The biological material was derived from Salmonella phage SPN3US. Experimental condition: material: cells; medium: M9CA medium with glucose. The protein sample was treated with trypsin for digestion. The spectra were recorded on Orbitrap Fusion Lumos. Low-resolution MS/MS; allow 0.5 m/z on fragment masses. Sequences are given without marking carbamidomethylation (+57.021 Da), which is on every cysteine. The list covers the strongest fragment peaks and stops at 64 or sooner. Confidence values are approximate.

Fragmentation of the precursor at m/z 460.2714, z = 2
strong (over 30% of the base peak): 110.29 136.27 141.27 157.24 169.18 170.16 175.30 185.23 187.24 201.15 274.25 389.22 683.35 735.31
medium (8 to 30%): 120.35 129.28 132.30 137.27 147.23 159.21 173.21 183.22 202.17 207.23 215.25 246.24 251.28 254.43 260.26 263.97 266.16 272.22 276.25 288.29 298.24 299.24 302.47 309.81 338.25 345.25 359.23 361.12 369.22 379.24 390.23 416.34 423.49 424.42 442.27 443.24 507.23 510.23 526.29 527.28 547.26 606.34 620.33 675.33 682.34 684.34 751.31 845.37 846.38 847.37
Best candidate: (+26)-AALQHAGLL, 80%; or something else, 20%
Marked peaks:
* 132.30 = y1
* 510.23 = y5
* 751.31 = y7
* 169.18 = b2
* 547.26 = b5
* 274.25 = b5++
* 675.33 = b7
* 141.27 = a2
* 110.29 = imm H